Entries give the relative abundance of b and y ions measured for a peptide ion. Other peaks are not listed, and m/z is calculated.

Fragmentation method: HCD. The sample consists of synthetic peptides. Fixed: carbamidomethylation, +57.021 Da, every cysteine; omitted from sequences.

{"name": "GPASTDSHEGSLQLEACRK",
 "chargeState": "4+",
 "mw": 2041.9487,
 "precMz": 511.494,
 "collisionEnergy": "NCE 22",
 "mzs": [147.113, 155.081, 226.119, 267.644, 313.151, 388.708, 441.683, 463.245, 476.574, 505.584, 529.225, 534.282, 543.927, 577.609, 606.620, 616.257, 630.299, 634.281, 645.827, 663.324, 776.408],
 "intensities": [1, 16, 9, 1, 2, 1, 1, 1, 1, 23, 3, 2, 4, 11, 51, 3, 100, 4, 2, 2, 1],
 "assignment": ["y1", "b2", "b3", "y4^2", "b4", "y6^2", "b9^2", "y3", "y12^3", "y13^3", "b6", "y4", "y14^3", "y15^3", "y16^3", "b7", "y17^3", "b13^2", "y11^2", "y5", "y6"]}

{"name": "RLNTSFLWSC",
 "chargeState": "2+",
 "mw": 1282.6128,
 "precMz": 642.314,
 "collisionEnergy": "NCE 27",
 "mzs": [179.048, 266.081, 384.235, 416.737, 452.160, 485.283, 509.777, 553.293, 565.244, 572.315, 712.312, 719.383, 832.468, 1018.547, 1105.579],
 "intensities": [50, 100, 1, 2, 21, 2, 4, 3, 3, 4, 1, 21, 78, 86, 26],
 "assignment": ["y1", "y2", "b3", "b7^2", "y3", "b4", "b8^2", "b9^2", "y4", "b5", "y5", "b6", "b7", "b8", "b9"]}

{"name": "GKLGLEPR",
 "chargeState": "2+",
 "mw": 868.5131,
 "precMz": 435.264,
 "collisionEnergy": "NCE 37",
 "mzs": [175.119, 186.124, 272.172, 299.208, 356.229, 401.214, 406.753, 469.313, 514.298, 571.320, 684.404],
 "intensities": [22, 45, 59, 16, 2, 7, 2, 1, 12, 100, 87],
 "assignment": ["y1", "b2", "y2", "b3", "b4", "y3", "y7^2", "b5", "y4", "y5", "y6"]}

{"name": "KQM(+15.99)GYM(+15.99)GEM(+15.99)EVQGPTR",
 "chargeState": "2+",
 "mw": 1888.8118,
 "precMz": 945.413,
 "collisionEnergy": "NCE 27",
 "mzs": [257.161, 430.241, 558.299, 657.368, 1062.488, 1119.510, 1266.545, 1460.585, 1486.630, 1633.666],
 "intensities": [36, 100, 53, 49, 32, 99, 46, 31, 42, 45],
 "assignment": ["b2", "y4", "y5", "y6", "y9", "y10", "y11", "b12", "y13", "y14"]}

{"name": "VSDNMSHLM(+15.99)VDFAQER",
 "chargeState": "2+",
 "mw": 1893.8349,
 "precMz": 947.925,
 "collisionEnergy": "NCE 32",
 "mzs": [175.119, 187.108, 302.135, 304.162, 416.178, 432.220, 503.257, 547.218, 631.303, 634.250, 650.326, 674.819, 740.340, 765.353, 771.309, 797.361, 854.875, 864.421, 884.393, 898.391, 1011.456, 1031.428, 1124.541, 1130.497, 1261.599, 1348.631, 1392.592, 1463.629, 1479.672],
 "intensities": [34, 6, 5, 11, 18, 14, 20, 10, 22, 3, 100, 12, 6, 60, 32, 16, 9, 41, 27, 13, 30, 11, 26, 6, 10, 13, 2, 2, 2],
 "assignment": ["y1", "b2", "b3", "y2", "b4", "y3", "y4", "b5", "y10^2", "b6", "y5", "y11^2", "y12^2", "y6", "b7", "y13^2", "y14^2", "y7", "b8", "y15^2", "y8", "b9", "y9", "b10", "y10", "y11", "b12", "b13", "y12"]}

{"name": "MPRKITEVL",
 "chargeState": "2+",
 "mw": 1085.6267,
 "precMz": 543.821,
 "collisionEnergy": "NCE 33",
 "mzs": [132.102, 231.170, 364.218, 385.202, 428.739, 478.273, 513.297, 626.381, 727.428, 856.471],
 "intensities": [40, 38, 6, 8, 45, 58, 13, 31, 26, 100],
 "assignment": ["y1", "y2", "b6^2", "b3", "b7^2", "b8^2", "b4", "b5", "b6", "b7"]}

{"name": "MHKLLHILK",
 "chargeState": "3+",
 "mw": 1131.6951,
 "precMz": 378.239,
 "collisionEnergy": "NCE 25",
 "mzs": [147.113, 187.144, 255.646, 255.674, 260.197, 269.107, 312.189, 312.216, 368.758, 373.281, 380.718, 397.202, 432.805, 437.260, 493.802, 501.335, 510.286, 510.340, 623.370, 623.424, 736.508, 760.429, 864.603, 873.513],
 "intensities": [35, 1, 2, 22, 27, 67, 2, 3, 7, 27, 32, 4, 53, 30, 11, 100, 8, 18, 3, 12, 19, 4, 5, 1],
 "assignment": ["y1", "y3^2", "b4^2", "y4^2", "y2", "b2", "b5^2", "y5^2", "y6^2", "y3", "b6^2", "b3", "y7^2", "b7^2", "b8^2", "y8^2", "b4", "y4", "b5", "y5", "y6", "b6", "y7", "b7"]}

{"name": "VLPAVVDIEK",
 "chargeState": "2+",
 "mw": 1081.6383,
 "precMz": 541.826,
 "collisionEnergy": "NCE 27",
 "mzs": [147.113, 213.160, 276.155, 310.213, 381.250, 389.239, 435.750, 480.318, 492.292, 504.266, 579.386, 603.335, 702.403, 773.440, 870.493, 983.577],
 "intensities": [1, 7, 1, 1, 1, 2, 100, 1, 2, 1, 1, 3, 7, 5, 25, 1],
 "assignment": ["y1", "b2", "y2", "b3", "b4", "y3", "y8^2", "b5", "y9^2", "y4", "b6", "y5", "y6", "y7", "y8", "y9"]}

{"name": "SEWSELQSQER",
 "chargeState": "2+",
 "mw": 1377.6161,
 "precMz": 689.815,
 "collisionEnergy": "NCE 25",
 "mzs": [175.119, 217.082, 304.162, 380.701, 403.161, 432.220, 488.738, 490.193, 519.252, 581.778, 619.236, 646.299, 647.311, 732.320, 760.395, 860.378, 889.437, 947.411, 976.469, 1075.469, 1162.549, 1204.512],
 "intensities": [8, 33, 12, 1, 33, 12, 1, 13, 63, 82, 11, 1, 67, 13, 68, 6, 48, 2, 100, 1, 36, 1],
 "assignment": ["y1", "b2", "y2", "y6^2", "b3", "y3", "y8^2", "b4", "y4", "y9^2", "b5", "y10^2", "y5", "b6", "y6", "b7", "y7", "b8", "y8", "b9", "y9", "b10"]}

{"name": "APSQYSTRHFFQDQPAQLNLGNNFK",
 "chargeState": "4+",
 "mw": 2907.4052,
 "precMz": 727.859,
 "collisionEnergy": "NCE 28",
 "mzs": [147.113, 169.097, 256.129, 294.181, 346.690, 384.188, 408.224, 460.253, 522.267, 522.576, 524.283, 565.262, 579.289, 588.283, 597.613, 608.328, 621.292, 661.817, 663.978, 692.373, 701.673, 725.847, 777.382, 783.360, 806.416, 834.403, 847.390, 895.916, 919.500, 931.434, 940.968, 995.464, 1028.491, 1047.558, 1052.006, 1109.027, 1118.595, 1175.559, 1215.648, 1322.628, 1565.713],
 "intensities": [4, 8, 1, 3, 2, 1, 4, 2, 3, 5, 3, 16, 43, 3, 4, 6, 2, 3, 2, 18, 2, 7, 5, 32, 37, 7, 100, 4, 22, 32, 3, 27, 3, 14, 3, 3, 3, 2, 2, 3, 2],
 "assignment": ["y1", "b2", "b3", "y2", "y6^2", "b4", "y3", "y8^2", "y4", "b13^3", "y9^2", "b14^3", "y5", "b10^2", "b15^3", "y11^2", "b16^3", "b11^2", "b17^3", "y6", "b18^3", "b12^2", "b20^3", "b13^2", "y7", "b22^3", "b14^2", "b15^2", "y8", "b16^2", "y16^2", "b17^2", "b9", "y9", "b18^2", "b19^2", "y10", "b10", "y11", "b11", "b13"]}

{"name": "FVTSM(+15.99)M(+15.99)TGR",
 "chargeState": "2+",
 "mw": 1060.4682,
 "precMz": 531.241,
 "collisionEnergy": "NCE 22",
 "mzs": [175.119, 232.140, 247.144, 314.133, 333.188, 348.192, 357.649, 408.173, 435.224, 457.707, 480.223, 582.259, 627.259, 714.291, 729.295, 815.339, 830.342, 914.407],
 "intensities": [1, 2, 47, 1, 2, 10, 2, 57, 1, 7, 4, 1, 7, 21, 1, 100, 1, 3],
 "assignment": ["y1", "y2", "b2", "y5^2", "y3", "b3", "y6^2", "y7^2", "b4", "y8^2", "y4", "b5", "y5", "y6", "b6", "y7", "b7", "y8"]}

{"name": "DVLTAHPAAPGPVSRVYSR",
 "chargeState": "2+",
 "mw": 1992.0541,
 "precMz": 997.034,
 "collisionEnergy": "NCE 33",
 "mzs": [175.119, 215.103, 262.151, 328.187, 425.214, 429.234, 500.271, 524.283, 559.309, 594.828, 637.330, 678.873, 680.384, 734.383, 747.402, 782.921, 805.420, 833.445, 876.457, 889.987, 909.979, 939.521, 1030.532, 1117.611, 1188.648, 1259.686, 1356.738],
 "intensities": [15, 13, 2, 12, 4, 13, 7, 5, 3, 2, 42, 42, 2, 6, 29, 13, 10, 15, 18, 10, 4, 100, 2, 20, 4, 3, 25],
 "assignment": ["y1", "b2", "y2", "b3", "y3", "b4", "b5", "y4", "y10^2", "y11^2", "b6", "y13^2", "y5", "b7", "y14^2", "y15^2", "b8", "y16^2", "b9", "y17^2", "b18^2", "y18^2", "b11", "y10", "y11", "y12", "y13"]}